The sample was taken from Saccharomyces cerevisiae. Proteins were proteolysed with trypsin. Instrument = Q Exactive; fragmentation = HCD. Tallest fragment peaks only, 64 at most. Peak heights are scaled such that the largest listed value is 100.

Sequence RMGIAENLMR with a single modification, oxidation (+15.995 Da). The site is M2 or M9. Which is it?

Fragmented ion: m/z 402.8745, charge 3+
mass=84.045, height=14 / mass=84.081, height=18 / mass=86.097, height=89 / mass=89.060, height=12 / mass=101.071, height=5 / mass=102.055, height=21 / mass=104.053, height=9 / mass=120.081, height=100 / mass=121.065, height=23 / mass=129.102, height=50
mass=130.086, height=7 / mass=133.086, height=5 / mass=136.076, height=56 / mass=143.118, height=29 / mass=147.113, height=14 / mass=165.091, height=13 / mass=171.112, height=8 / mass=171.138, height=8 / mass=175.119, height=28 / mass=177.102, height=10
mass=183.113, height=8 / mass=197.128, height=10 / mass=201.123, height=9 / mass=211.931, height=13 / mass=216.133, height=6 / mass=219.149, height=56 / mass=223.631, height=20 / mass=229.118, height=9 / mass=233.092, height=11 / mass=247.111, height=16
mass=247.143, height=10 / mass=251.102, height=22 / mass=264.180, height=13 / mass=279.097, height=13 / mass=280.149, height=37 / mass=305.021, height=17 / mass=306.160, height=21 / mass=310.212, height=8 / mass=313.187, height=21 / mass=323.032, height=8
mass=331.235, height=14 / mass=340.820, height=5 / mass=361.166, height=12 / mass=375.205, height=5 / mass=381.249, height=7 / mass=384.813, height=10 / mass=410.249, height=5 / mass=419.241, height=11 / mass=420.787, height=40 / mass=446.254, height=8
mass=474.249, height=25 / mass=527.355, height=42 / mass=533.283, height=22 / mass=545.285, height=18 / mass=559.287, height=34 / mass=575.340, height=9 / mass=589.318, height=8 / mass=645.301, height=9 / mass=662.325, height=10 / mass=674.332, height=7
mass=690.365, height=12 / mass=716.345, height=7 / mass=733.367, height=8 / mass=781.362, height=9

It sits on M2: RM[Oxidation]GIAENLMR. The assignment to M2 agrees with y2 at 306.160, b4 at 474.249 and y4 at 533.283, while the assignment to M9 does not.

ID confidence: almost certain, 99%
Identified fragments: 84.045 [Imm-E-H2O], 86.097 [Imm-L/I], 102.055 [Imm-E], 104.053 [Imm-M], 175.119 [y1], 229.118 [b4-NH3(2+)], 306.160 [y2], 361.166 [b3], 410.249 [b4-CH4SO], 419.241 [y3], 446.254 [a4], 474.249 [b4], 533.283 [y4], 545.285 [b5], 645.301 [y5-NH3], 662.325 [y5], 674.332 [b6], 716.345 [y6-NH3], 733.367 [y6]